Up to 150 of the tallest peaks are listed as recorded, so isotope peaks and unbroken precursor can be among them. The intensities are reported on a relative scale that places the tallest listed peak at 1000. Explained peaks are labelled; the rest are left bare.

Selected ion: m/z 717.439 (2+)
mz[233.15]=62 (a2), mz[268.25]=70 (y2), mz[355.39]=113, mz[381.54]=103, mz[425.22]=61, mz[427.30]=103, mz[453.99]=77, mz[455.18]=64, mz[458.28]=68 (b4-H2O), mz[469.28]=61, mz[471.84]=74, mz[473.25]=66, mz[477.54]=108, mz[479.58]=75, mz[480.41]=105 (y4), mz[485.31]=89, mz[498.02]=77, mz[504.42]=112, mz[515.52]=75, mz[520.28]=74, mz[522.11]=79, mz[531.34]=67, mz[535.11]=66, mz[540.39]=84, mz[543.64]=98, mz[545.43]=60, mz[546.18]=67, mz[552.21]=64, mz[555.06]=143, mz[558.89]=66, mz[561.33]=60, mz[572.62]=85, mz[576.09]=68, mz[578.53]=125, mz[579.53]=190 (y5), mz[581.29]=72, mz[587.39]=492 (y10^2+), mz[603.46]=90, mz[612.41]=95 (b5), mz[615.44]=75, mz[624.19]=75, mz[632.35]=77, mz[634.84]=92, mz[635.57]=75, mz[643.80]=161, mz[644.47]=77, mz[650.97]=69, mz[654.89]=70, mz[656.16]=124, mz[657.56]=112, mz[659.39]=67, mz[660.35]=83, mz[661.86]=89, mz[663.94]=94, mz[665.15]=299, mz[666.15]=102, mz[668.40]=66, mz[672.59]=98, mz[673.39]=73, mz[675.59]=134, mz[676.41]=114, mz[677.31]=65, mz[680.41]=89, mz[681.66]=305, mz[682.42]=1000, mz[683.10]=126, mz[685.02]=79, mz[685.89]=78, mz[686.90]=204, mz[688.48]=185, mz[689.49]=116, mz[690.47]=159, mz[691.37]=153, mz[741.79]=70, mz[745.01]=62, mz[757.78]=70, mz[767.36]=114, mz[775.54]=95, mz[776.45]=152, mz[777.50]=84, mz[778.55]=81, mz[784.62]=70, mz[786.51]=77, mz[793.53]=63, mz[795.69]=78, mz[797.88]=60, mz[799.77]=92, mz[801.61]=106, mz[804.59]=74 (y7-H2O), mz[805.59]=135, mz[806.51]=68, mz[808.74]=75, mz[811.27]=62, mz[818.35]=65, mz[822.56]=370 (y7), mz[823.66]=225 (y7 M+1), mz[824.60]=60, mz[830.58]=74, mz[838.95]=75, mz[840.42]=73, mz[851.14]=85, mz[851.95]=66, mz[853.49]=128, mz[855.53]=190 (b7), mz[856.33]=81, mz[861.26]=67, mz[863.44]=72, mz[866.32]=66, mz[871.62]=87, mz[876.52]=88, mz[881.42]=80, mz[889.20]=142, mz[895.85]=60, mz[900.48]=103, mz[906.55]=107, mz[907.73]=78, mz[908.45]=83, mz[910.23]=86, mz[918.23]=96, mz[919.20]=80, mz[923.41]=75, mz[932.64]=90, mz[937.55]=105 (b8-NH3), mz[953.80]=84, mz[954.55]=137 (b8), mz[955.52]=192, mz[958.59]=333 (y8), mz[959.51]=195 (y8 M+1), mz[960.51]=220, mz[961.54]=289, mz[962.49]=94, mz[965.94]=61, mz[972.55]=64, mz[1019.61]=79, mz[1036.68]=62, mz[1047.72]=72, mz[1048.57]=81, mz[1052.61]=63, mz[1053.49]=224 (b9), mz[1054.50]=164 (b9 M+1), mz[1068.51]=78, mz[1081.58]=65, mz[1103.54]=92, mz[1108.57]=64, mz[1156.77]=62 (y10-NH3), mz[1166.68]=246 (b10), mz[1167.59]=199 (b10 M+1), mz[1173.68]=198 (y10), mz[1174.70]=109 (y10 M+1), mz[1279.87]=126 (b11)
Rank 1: FLSQK[Label:13C(6)15N(2)]QDVVLIK[Label:13C(6)15N(2)] - 99%
Modifications: a heavy SILAC label on K5 and a heavy SILAC label on K12
Share of listed intensity explained: 24%
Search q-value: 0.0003
Protein: Microtubule-actin cross-linking factor 1, isoforms 6/7 (MACF1, O94854)
Species: Homo sapiens
Residues whose order the peaks leave open: F1-L2, S3-Q4, Q6-D7

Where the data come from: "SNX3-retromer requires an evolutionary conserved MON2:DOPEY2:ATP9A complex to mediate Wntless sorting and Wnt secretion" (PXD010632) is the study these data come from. This one is from Homo sapiens. The study identifies interaction partners of the retromer-associated sorting nexin SNX3 in human cells to understand how SNX3-retromer sorts the Wnt chaperone Wntless. GFP, GFP-SNX3 and GFP-SNX12 expressing RPE-1 cells were SILAC-labelled, immunoisolated with GFP traps, pooled and analysed together in one multiplexed LC-MS/MS dataset. Conditions of this sample: strain: RPE-1; material: cell lysate; extract: GFP nanotrap immunoprecipitation; silac channels: GFP (light), GFP-SNX3 (medium), GFP-SNX12 (heavy). The digest was prepared with trypsin. Setup: LTQ Orbitrap Velos, CID. Fragment masses are of low resolution, good to about 0.5 m/z.